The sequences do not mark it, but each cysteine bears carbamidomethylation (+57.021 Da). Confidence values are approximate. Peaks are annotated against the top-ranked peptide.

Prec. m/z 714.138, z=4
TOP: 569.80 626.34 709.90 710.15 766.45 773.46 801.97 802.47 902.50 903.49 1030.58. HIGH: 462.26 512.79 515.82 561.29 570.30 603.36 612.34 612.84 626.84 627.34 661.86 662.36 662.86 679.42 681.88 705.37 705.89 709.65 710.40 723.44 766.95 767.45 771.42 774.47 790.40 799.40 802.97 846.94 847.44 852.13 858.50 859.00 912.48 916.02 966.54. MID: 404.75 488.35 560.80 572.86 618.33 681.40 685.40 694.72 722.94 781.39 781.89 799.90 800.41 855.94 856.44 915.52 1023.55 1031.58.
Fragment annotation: 404.75 b7++, 462.26 b8++, 488.35 y4+, 512.79 b9++, 569.80 b10++, 603.36 y5+, 626.34 b11++, 661.86 b12++, 679.42 b6+, 705.37 b13++, 709.90 precursor-H2O++++, 722.94 y13++, 766.45 y14++, 773.46 y7+, 774.47 y7+ M+1, 799.40 b15++, 801.97 y15++, 852.13 y23+++, 855.94 b16++, 858.50 y16++, 902.50 y8+, 903.49 y8+ M+1, 912.48 b17++, 915.52 y17++, 966.54 y18++, 1023.55 y19++, 1030.58 y9+, 1031.58 y9+ M+1
Possible sequences:
  DGKIKHEDTNLASSTIIKEGIDRTVL 99%
Mods: none
Chemical formula: C122H209N35O43
Calculated monoisotopic mass: 2852.5244 Da
Explained intensity: 53%
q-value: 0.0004
Protein: S-arrestin (SAG, P10523)
Organism: Homo sapiens
Measured neutral mass: 2852.523 Da
Residues whose order the peaks leave open: D1-K3, I4-H6, S14-T15, G20-I21, R23-L26

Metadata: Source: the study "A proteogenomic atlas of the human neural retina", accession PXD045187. Organism of origin: Homo sapiens. Digestion protease: chymotrypsin. The measurements were made on timsTOF Pro 2. Expect fragment mass errors of up to 0.5 m/z.